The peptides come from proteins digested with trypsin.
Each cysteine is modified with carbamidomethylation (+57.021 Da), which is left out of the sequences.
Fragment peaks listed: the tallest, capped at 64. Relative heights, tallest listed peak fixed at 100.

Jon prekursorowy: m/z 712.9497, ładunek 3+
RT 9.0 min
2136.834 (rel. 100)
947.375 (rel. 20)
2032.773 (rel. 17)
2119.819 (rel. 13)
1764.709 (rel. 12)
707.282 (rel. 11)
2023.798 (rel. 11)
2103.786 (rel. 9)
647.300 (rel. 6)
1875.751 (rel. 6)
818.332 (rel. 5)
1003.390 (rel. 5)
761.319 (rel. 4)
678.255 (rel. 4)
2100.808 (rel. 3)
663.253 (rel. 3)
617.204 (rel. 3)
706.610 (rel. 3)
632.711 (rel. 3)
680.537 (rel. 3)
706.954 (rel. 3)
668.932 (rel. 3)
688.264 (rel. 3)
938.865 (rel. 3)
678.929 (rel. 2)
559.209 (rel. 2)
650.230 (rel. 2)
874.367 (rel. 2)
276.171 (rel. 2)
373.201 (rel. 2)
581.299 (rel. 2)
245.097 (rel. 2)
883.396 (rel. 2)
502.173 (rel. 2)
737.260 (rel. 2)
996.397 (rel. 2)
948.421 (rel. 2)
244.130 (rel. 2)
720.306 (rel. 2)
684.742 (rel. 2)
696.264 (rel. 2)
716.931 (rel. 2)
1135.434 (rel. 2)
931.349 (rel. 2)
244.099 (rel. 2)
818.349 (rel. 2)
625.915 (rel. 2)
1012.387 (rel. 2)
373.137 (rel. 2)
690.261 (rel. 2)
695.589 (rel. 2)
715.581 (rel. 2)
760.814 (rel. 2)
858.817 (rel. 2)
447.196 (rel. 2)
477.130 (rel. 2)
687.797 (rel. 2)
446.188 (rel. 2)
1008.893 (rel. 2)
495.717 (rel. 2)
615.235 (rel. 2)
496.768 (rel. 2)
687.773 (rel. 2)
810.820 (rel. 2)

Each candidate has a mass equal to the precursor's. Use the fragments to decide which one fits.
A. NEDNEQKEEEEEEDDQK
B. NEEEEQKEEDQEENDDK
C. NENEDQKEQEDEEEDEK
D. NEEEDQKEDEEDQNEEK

D, which is NEEEDQKEDEEDQNEEK.

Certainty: 0.99
Peaks accounted for: 373.137 [b3] | 446.188 [y7++] | 502.173 [b4] | 559.209 [b9++] | 615.235 [b10-NH3++] | 617.204 [b5] | 647.300 [y5] | 687.797 [y11-H2O++] | 688.264 [b11++] | 706.954 [precursor-H2O+++] | 707.282 [precursor-NH3+++] | 737.260 [b12-NH3++] | 760.814 [y12++] | 818.332 [y13++] | 931.349 [b15++] | 938.865 [y15-NH3++] | 947.375 [y15++] | 1003.390 [y8-NH3] | 1135.434 [y9] | 1764.709 [y14] | 1875.751 [y15-H2O] | 2136.834 [precursor]